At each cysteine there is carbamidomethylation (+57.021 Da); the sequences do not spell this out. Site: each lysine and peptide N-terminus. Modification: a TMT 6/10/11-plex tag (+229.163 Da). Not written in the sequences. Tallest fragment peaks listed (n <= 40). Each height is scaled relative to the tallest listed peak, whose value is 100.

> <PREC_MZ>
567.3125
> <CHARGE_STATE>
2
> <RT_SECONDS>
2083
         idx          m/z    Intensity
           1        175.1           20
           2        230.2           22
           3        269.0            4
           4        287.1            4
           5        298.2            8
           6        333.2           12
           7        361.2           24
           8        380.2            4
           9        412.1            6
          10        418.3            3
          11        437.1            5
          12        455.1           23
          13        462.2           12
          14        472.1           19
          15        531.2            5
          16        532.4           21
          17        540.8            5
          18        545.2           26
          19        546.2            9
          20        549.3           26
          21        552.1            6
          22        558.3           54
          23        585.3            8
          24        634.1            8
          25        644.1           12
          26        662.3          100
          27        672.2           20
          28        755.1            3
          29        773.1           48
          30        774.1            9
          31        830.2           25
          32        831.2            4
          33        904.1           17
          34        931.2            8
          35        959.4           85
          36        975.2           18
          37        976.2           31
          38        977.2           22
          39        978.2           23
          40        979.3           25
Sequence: MTSLPAER [99%]
Modified residues: only the fixed ones; Molecular formula: C45[13C]4H85N12[15N]O15S; Monoisotopic mass: 1132.6113 Da; Bond coverage: 6 of 7; From protein: Glycylpeptide N-tetradecanoyltransferase 1 (Nmt1, O70310); Neutral mass: 1132.610 Da; Order not fixed by the main ion series: P5-A6
Explained peaks:
175.1  y1
472.1  y4
585.3  y5
672.2  y6
773.1  y7
361.2  b1
462.2  b2
549.3  b3
662.3  b4
830.2  b6
959.4  b7
287.1  y2-NH3
455.1  y4-NH3
755.1  y7-H2O
531.2  b3-H2O
644.1  b4-H2O
333.2  a1
558.3  precursor-H2O^2
774.1  y7 13C
831.2  b6 13C

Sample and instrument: Sample: Mus musculus. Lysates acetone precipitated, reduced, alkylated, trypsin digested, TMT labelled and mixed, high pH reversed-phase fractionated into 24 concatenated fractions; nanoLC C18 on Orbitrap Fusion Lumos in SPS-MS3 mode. Cleavage enzyme: trypsin. Fragment ions were generated by CID. The fragment scans are low resolution (about ±0.5 m/z).